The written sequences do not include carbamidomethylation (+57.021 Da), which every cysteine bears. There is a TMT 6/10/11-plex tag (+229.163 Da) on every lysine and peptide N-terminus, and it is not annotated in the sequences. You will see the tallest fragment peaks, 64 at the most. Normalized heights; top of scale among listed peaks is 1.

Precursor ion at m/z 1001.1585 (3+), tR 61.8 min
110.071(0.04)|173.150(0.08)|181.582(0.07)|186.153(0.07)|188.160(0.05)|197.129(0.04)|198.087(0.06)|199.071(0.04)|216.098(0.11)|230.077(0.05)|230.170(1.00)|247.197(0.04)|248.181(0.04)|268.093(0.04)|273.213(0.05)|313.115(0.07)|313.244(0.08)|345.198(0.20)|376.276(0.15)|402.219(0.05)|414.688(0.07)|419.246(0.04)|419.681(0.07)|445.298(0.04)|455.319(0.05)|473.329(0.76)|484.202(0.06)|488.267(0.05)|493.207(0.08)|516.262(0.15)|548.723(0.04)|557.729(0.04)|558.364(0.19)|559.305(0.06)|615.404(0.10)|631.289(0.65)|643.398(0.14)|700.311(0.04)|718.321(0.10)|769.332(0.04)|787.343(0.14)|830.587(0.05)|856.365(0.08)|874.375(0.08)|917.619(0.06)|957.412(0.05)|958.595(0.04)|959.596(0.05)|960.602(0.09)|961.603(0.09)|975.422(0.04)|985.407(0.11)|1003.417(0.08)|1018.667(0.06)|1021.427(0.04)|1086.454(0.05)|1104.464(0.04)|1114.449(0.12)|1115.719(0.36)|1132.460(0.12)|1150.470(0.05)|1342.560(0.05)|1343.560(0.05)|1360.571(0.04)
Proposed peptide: DGNDSSSEELDNT[Phospho]NVPTSKPK - tentative; alternatively DGNDSS[Phospho]SEELDNTNVPTSKPK - doubtful; alternatively DGNDSSS[Phospho]EELDNTNVPTSKPK - doubtful
The fragments leave the site open.
Species: Plasmodium falciparum
Annotation, taking the likeliest candidate: 197.129 -> internal VP, 230.077 -> internal ND, 230.170 -> tag ion, 345.198 -> b1, 376.276 -> y1, 402.219 -> b2, 445.298 -> internal SK, 455.319 -> y2-H2O, 473.329 -> y2, 488.267 -> a3, 516.262 -> b3, 558.364 -> y6^2+, 631.289 -> b4, 643.398 -> internal PTSK, 700.311 -> b5-H2O, 718.321 -> b5, 787.343 -> b6-H2O, 830.587 -> y3, 874.375 -> b7-H2O, 917.619 -> y4, 1003.417 -> b8-H2O, 1018.667 -> y5, 1021.427 -> b8, 1115.719 -> y6, 1132.460 -> b9-H2O, 1150.470 -> b9, 1360.571 -> b11-H2O

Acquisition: Material from Plasmodium falciparum 3D7 was analysed. Experimental condition: strain: 3D7 DiCre PP7-HA:loxP; material: schizonts (saponin-lysed parasite pellet); medium: RPMI 1640 with Albumax II in human erythrocytes; extract: SMOAC phosphopeptide enrichment, basic reversed-phase fractionation; tmt channels: vehicle (DMSO) vs rapamycin-induced PP7 disruption, 5 each; fraction: fraction 4. Digestion was done with trypsin. Measured on Orbitrap Eclipse (HCD).